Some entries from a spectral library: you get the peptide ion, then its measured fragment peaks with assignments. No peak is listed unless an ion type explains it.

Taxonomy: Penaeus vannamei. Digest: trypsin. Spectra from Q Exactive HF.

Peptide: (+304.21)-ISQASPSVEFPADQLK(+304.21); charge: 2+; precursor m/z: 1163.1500
305.209 43 whole tag
390.299 17 a1
412.181 15 PADQ internal
418.294 100 b1
451.314 74 y1
487.316 14 b2-H2O
505.326 21 b2
564.399 16 y2
615.374 15 b3-H2O
633.386 40 b3
675.435 16 y3-NH3
692.458 26 y3
704.422 51 b4
773.443 20 b5-H2O
791.454 57 b5
975.573 47 y6
1122.646 14 y7
1203.650 22 b9
1350.721 21 b10
1534.839 18 y11
Assignment confidence: 0.99

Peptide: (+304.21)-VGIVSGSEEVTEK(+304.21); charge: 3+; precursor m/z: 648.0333
102.055 32 immonium E
305.207 36 whole tag
404.274 38 b1
451.313 100 y1
461.293 33 b2
574.381 58 b3
580.354 39 y2
673.449 39 b4
681.402 76 y3
780.466 17 y4
1033.573 18 b8
1162.622 34 b9
Assignment confidence: 0.99

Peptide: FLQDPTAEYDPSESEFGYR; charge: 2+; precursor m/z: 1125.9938
101.071 17 immonium Q
136.076 6 immonium Y
175.119 13 y1
233.165 39 a2
242.149 6 LQ internal
244.093 24 QD internal
261.159 16 b2
357.177 9 LQD internal
389.217 7 b3
395.203 6 y3
399.189 11 PTAE internal
504.244 6 b4
542.271 11 y4
758.344 11 y6
1053.461 6 y9-H2O
1071.474 100 y9
1186.501 11 y10
1349.559 11 y11
1478.608 7 y12
1747.755 12 y15
Assignment confidence: 0.99

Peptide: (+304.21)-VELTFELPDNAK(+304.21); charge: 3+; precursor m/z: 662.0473
102.055 13 immonium E
404.277 23 b1
424.740 26 y5++
451.314 100 y1
533.322 21 b2
636.394 16 y3
646.406 18 b3
729.444 21 b4-H2O
747.457 17 b4
751.427 11 y4
848.476 37 y5
894.522 12 b5
1023.563 37 b6
Assignment confidence: 0.99